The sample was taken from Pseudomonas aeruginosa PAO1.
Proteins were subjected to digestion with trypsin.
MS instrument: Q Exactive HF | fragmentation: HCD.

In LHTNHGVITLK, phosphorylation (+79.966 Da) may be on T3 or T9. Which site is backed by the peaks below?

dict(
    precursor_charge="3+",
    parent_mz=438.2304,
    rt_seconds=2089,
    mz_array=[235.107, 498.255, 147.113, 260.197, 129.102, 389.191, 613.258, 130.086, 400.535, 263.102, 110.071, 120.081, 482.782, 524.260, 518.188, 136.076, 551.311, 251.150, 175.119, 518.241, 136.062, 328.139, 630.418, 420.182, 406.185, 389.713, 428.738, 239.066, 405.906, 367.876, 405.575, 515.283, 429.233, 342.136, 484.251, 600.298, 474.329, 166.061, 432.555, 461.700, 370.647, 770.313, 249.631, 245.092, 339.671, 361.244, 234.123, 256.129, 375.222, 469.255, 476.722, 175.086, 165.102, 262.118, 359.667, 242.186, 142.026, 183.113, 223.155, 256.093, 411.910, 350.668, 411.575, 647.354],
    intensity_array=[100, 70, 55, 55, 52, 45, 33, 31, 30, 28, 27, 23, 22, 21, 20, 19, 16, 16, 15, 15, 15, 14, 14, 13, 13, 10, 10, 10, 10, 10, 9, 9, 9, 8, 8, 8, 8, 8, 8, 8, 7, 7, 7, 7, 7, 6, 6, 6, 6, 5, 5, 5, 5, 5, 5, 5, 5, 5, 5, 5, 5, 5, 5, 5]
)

The modification sits at T3, so the peptide is LHT[Phospho]NHGVITLK. Modification at T3 explains b_5^2+ at 342.136, b_7^2+ at 420.182 and y_6 at 630.418; modification at T9 does not.

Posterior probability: 99%
Annotated peaks:
147.113 y_1
260.197 y_2
361.244 y_3
474.329 y_4
630.418 y_6
600.298 y_10^2+
400.535 y_10^3+
251.150 b_2
342.136 b_5^2+
370.647 b_6^2+
420.182 b_7^2+
476.722 b_8^2+
129.102 y_1-18
130.086 y_1-17
242.186 y_2-18
482.782 y_9-98^2+
551.311 y_10-98^2+
518.241 b_9-18^2+
223.155 a_2
405.575 precursor-98^3+
432.555 precursor-17^3+
110.071 imm. H
405.906 precursor-98^3+ isotope